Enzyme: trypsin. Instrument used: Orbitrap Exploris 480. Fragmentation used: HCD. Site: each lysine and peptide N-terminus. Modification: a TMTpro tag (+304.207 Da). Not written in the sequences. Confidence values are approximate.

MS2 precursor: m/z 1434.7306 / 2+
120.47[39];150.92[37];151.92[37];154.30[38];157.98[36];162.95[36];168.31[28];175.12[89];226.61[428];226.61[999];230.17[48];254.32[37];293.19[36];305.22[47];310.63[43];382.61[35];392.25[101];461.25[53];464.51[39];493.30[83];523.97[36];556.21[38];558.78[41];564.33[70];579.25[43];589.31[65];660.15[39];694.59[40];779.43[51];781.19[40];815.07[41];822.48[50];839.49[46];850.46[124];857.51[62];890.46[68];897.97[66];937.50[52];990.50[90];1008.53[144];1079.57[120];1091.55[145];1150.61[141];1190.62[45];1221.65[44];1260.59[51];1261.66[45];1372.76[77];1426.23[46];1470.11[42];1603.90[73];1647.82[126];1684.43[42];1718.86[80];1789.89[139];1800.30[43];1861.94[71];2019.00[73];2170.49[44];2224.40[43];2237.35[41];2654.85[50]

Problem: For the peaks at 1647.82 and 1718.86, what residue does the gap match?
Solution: The step is 71.04; alanine (A) has residue mass 71.04 and matches it.

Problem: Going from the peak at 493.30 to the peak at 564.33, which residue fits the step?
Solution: The interval measures 71.03 and matches alanine (A), residue mass 71.04.

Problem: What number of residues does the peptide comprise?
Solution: Length: 33 residues.

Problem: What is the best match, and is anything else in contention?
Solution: {"STAGTGASAAAAGGGGSAAVTTSGGVGAGAGTR": "very strong, 99%"}

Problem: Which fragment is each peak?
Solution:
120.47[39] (?);150.92[37] (?);151.92[37] (?);154.30[38] (?);157.98[36] (?);162.95[36] (?);168.31[28] (?);175.12[89] (y1);226.61[428] (?);226.61[999] (?);230.17[48] (?);254.32[37] (?);293.19[36] (?);305.22[47] (whole tag);310.63[43] (?);382.61[35] (?);392.25[101] (b1);461.25[53] (y5);464.51[39] (?);493.30[83] (b2);523.97[36] (?);556.21[38] (?);558.78[41] (?);564.33[70] (b3);579.25[43] (?);589.31[65] (y7);660.15[39] (?);694.59[40] (?);779.43[51] (b6);781.19[40] (?);815.07[41] (?);822.48[50] (?);839.49[46] (?);850.46[124] (b7);857.51[62] (?);890.46[68] (?);897.97[66] (?);937.50[52] (b8);990.50[90] (y12);1008.53[144] (b9);1079.57[120] (b10);1091.55[145] (y13);1150.61[141] (b11);1190.62[45] (y14);1221.65[44] (b12);1260.59[51] (?);1261.66[45] (y15);1372.76[77] (?);1426.23[46] (precursor-NH3 2+);1470.11[42] (?);1603.90[73] (?);1647.82[126] (y21);1684.43[42] (?);1718.86[80] (y22);1789.89[139] (y23);1800.30[43] (?);1861.94[71] (?);2019.00[73] (y26);2170.49[44] (?);2224.40[43] (?);2237.35[41] (?);2654.85[50] (?)

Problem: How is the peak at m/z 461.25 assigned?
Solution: m/z 461.25 corresponds to y5, i.e. the last 5 residues (GAGTR), charge 1+.

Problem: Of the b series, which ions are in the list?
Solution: b1, b2, b3, b6, b7, b8, b9, b10, b11 and b12.

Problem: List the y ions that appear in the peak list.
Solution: y1, y5, y7, y12, y13, y14, y15, y21, y22, y23 and y26.

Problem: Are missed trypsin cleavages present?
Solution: There are none.